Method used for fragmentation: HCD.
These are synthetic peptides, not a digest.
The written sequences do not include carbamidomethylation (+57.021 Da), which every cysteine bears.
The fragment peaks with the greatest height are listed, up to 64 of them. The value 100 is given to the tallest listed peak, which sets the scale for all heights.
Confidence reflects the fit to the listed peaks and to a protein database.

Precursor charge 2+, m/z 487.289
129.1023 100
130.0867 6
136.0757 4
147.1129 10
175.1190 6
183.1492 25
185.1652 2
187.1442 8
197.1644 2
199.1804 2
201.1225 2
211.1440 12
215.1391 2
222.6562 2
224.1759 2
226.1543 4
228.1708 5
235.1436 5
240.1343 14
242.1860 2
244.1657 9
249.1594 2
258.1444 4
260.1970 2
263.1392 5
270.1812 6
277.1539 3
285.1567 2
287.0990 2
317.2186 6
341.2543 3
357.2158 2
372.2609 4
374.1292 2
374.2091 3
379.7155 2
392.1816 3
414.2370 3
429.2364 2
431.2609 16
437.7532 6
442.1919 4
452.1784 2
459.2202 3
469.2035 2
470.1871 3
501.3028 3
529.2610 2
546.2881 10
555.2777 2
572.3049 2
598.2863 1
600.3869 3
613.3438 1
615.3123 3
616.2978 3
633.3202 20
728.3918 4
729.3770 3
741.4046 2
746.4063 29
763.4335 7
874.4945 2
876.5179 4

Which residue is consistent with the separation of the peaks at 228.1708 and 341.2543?
They sit 113.0835 apart, and that matches leucine or isoleucine (L/I) (residue mass 113.0841).

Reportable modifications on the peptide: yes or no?
No.

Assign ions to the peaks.
129.1023 [y1-H2O+], 130.0867 [y1-NH3+], 147.1129 [y1+], 211.1440 [b2-NH3+], 228.1708 [b2+], 242.1860 [y2-H2O+], 260.1970 [y2+], 285.1567 [NGL internal], 287.0990 [DNG internal], 317.2186 [y3+], 341.2543 [b3+], 374.1292 [SDNG internal], 414.2370 [b8++], 429.2364 [y8-NH3++], 431.2609 [y4+], 437.7532 [y8++], 529.2610 [y5-NH3+], 546.2881 [y5+], 615.3123 [y6-H2O+], 616.2978 [y6-NH3+], 633.3202 [y6+], 728.3918 [y7-H2O+], 729.3770 [y7-NH3+], 746.4063 [y7+], 874.4945 [y8+]

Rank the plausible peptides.
VKLSDNGLK [high, 99%]